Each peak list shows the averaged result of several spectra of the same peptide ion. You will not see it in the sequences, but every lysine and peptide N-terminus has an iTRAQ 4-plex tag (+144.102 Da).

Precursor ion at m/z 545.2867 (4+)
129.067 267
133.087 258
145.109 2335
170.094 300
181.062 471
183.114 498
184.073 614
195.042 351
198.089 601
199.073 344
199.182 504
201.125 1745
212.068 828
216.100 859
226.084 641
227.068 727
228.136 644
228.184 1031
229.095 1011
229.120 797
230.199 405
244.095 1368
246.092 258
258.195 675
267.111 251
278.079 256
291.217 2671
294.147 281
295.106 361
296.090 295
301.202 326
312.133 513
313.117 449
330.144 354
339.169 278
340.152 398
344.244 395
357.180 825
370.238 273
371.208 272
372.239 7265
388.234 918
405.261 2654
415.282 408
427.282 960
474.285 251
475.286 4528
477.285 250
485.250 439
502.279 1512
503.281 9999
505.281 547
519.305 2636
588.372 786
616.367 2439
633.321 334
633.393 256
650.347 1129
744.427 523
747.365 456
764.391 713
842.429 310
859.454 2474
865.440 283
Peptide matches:
1) LGGMIQDLINNTNMNNK - confident, 99%
Formula: C85[13C]6H156N26[15N]2O29S2 | Theoretical neutral mass: 2177.1176 Da | Share of listed intensity explained: 80% | Stretches of unproven order: L8-N11
Peaks accounted for: 145.109: tag ion; 198.089: internal-NT-H2O; 201.125: internal-DL-CO; 216.100: internal-NT; 228.136: internal-IN; 229.095: internal-NN; 229.120: internal-DL; 230.199: a1; 244.095: internal-QD; 246.092: internal-NM; 258.195: b1; 291.217: y1; 312.133: internal-NNT-H2O; 330.144: internal-NNT; 344.244: a3; 357.180: internal-IQD; 372.239: b3; 388.234: y2-NH3; 405.261: y2; 475.286: a4; 502.279: y3-NH3; 503.281: b4; 519.305: y3; 588.372: a5; 616.367: b5; 633.321: y4-NH3; 650.347: y4; 744.427: b6; 747.365: y5-NH3; 764.391: y5; 842.429: b7-NH3; 859.454: b7; 865.440: y6

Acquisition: The specimen is from Plasmodium falciparum. These are HCD spectra.